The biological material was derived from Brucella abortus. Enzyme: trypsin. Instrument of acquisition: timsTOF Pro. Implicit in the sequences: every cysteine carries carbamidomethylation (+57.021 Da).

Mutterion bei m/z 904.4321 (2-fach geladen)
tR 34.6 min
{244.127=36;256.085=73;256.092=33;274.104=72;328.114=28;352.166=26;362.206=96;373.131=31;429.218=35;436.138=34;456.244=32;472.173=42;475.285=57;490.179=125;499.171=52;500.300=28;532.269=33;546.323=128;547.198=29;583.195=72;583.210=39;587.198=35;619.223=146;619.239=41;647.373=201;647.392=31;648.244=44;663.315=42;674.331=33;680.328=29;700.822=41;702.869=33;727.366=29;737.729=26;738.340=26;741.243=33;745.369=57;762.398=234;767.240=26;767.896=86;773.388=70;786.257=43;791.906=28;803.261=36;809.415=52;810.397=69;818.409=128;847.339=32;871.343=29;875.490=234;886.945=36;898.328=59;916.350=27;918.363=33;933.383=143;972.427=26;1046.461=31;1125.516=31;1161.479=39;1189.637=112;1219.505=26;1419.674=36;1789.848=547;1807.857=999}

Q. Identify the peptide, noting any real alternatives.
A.
* GDTN(+0.98)TESNLIDTAITNK (95%)

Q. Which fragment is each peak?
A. 1807.857: parent, 762.398: y7, 875.490: y8, 647.373: y6, 619.223: b6, 933.383: b9, 546.323: y5, 818.409: y15^2+, 490.179: b5, 1189.637: y11, 362.206: y3, 767.896: y14^2+, 274.104: b3, 475.285: y4, 745.369: y7-NH3, 809.415: y15-H2O^2+, 472.173: b5-H2O, 1161.479: b11, 803.261: b8-NH3, 244.127: y2-NH3, 256.092: b3-H2O, 456.244: int(NLID), 1046.461: b10, 916.350: b9-NH3

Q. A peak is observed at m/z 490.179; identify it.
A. You are looking at b5 at m/z 490.179, which corresponds to the first 5 residues (GDTNT), charge 1+.

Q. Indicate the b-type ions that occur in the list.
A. b3, b5, b6, b9, b10 and b11.

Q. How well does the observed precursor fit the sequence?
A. The mass error is +0.7 ppm, as the calculated m/z is 904.4314.

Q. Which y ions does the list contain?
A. y3, y4, y5, y6, y7, y8, y11, y14 and y15.